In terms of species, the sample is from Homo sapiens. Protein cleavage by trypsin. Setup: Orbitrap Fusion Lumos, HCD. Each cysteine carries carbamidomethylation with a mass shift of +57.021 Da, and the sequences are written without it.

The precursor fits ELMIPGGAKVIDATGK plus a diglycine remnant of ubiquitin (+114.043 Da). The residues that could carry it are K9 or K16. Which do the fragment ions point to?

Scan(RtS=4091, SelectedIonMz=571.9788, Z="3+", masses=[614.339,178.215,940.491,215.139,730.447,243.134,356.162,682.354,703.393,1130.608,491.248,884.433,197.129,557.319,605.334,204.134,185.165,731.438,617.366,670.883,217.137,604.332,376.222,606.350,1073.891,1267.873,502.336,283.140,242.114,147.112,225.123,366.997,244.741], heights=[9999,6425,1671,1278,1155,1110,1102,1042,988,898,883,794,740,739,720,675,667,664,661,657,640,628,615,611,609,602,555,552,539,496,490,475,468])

There is a fit between y_2 at 204.134, y_5 at 491.248 and y_7 at 703.393 and K9, and none between y_2 at 204.134, y_5 at 491.248 and y_7 at 703.393 and K16. It sits on K9: ELMIPGGAK(gg)VIDATGK.

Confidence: 99%
Marked peaks: 147.112 y_1 | 204.134 y_2 | 376.222 y_4 | 491.248 y_5 | 604.332 y_6 | 703.393 y_7 | 1130.608 y_11 | 614.339 y_12++ | 670.883 y_13++ | 243.134 b_2 | 605.334 y_12-H2O++ | 225.123 b_2-H2O | 356.162 b_3-H2O | 215.139 a_2 | 283.140 int PGGA